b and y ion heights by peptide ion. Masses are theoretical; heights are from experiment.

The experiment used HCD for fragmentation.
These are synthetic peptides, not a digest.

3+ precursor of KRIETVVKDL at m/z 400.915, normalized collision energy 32
132.102	42	y1
247.129	33	y2
264.169	8	b4++
285.203	17	b2
314.692	8	b5++
364.227	17	b6++
375.224	100	y3
474.292	79	y4
527.330	42	b4
535.322	8	b9++
573.361	8	y5
628.378	29	b5
727.446	54	b6
826.515	46	b7

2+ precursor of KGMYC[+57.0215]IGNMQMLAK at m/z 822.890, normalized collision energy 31
147.113	100	y1
218.150	50	y2
331.234	24	y3
462.274	53	y4
480.228	23	b4
528.227	55	b9++
592.256	59	b10++
640.258	23	b5
657.777	30	b11++
753.342	24	b6
892.438	74	y8
924.407	29	b8
1005.522	59	y9
1055.447	23	b9
1165.553	29	y10
1183.506	36	b10
1314.546	35	b11
1328.616	27	y11
1516.678	27	y13

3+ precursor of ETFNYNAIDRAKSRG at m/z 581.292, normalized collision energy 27
231.098	13	b2
319.172	2	y3
337.706	13	y6++
395.220	9	y7++
447.267	1	y4
451.762	11	y8++
487.281	29	y9++
544.302	79	y10++
625.834	92	y11++
682.855	100	y12++
756.389	96	y13++
806.913	10	y14++

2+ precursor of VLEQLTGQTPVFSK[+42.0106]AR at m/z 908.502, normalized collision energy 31
175.119	7	y1
213.160	24	b2
246.156	5	y2
342.202	11	b3
416.262	5	y3
470.261	18	b4
503.294	14	y4
583.345	10	b5
650.362	17	y5
684.393	5	b6
741.414	1	b7
749.430	1	y6
846.483	89	y7
869.473	1	b8
947.531	45	y8
970.520	3	b9
1075.589	19	y9
1132.611	81	y10
1233.659	100	y11
1346.743	29	y12
1474.801	5	y13
1603.844	3	y14

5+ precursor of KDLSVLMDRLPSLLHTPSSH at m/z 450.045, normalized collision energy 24
156.077	6	y1
244.129	3	b2
333.154	5	y6++
357.213	3	b3
389.696	1	y7++
427.194	5	y4
444.245	16	b4
446.238	2	y8++
448.918	1	y12+++
487.260	22	y13+++
489.754	2	y9++
528.241	6	y5
529.787	2	b9++
530.940	100	y14+++
538.280	3	y10++
543.314	40	b5
568.635	46	y15+++
586.329	1	b10++
601.658	1	y16+++
656.398	4	b6
665.300	3	y6

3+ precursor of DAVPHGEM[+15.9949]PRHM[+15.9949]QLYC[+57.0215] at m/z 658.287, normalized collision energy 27
179.048	71	y1
187.071	44	b2
286.140	19	b3
342.112	39	y2
455.196	3	y3
520.251	2	b5
553.756	2	b10++
622.285	4	b11++
634.273	1	y9++
695.803	6	b12++
727.305	11	y11++
759.832	18	b13++
795.834	11	y12++
816.375	37	b14++
844.361	100	y13++
853.351	1	b8
893.895	2	y14++
897.906	31	b15++